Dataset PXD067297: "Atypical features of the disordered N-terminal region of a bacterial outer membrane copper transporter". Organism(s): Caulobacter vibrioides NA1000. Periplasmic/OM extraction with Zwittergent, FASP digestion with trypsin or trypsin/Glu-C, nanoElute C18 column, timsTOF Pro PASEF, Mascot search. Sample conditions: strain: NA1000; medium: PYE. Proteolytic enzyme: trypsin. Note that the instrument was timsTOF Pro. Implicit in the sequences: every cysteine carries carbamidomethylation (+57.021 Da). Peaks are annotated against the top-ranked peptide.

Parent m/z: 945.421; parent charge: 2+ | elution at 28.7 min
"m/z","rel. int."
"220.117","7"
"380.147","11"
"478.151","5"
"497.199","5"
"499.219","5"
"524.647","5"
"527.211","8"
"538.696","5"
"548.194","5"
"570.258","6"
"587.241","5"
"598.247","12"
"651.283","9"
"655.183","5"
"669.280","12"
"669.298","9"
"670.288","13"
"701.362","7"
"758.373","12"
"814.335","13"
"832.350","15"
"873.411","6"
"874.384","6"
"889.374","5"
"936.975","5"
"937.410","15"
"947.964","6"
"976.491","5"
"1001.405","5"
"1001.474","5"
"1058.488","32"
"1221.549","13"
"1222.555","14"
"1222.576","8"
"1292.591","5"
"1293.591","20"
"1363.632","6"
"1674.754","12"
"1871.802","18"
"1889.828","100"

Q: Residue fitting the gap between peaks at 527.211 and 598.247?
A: The observed gap, 71.036, agrees with the residue mass of alanine (A), 71.037.

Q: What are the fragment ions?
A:
701.362: y7
758.373: y8
873.411: y9
1001.474: y10
1058.488: y11
1221.549: y12
1292.591: y13
1363.632: y14
380.147: b3
527.211: b4
598.247: b5
669.280: b6
832.350: b7
889.374: b8
651.283: b6-H2O
814.335: b7-H2O
499.219: a4
570.258: a5
1889.828: prec
1222.555: y12 isotope

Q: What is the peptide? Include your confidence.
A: TDYFAAYGQDGPNGQGTK [confident]